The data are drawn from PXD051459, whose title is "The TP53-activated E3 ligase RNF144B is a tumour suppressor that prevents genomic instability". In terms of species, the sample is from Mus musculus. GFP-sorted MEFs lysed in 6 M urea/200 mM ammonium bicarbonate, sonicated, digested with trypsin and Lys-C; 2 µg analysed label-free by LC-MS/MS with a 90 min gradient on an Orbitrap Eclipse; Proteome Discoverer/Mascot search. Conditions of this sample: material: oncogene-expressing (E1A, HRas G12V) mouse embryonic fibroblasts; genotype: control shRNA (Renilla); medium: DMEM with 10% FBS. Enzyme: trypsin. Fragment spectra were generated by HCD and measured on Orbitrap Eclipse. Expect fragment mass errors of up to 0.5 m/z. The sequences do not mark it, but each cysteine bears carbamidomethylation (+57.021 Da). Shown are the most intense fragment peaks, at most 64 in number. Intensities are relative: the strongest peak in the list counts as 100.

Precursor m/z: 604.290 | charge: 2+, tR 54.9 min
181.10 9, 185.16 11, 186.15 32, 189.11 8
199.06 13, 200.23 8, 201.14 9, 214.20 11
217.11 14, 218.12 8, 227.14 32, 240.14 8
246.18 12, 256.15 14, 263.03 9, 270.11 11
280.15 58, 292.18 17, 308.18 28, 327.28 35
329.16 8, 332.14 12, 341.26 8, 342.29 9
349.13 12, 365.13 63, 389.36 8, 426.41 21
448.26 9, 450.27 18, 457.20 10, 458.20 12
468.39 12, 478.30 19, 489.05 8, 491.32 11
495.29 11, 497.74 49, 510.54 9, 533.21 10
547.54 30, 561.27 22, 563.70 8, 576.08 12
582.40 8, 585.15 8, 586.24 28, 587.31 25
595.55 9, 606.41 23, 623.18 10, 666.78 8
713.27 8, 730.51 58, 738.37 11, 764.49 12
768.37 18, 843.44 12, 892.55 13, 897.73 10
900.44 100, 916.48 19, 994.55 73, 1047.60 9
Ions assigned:
  448.26 y3
  730.51 y6
  843.44 y7
  900.44 y8
  1047.60 y9
  308.18 b2
  365.13 b3
  478.30 b4
  606.41 b5
  585.15 y5-NH3
  280.15 a2
  450.27 a4
  595.55 parent-H2O++
Candidate peptides: {"CFGLQPGCLR": "confident"}
PTMs: only the fixed ones | Calculated mass: 1206.5638 Da | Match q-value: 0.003 | Source protein: Thimet oligopeptidase (Thop1, Q8C1A5) | Location: 427-436 | Protein's organism: Mus musculus | Neutral mass: 1206.565 Da | Stretches of unproven order: P6-G7, C8-R10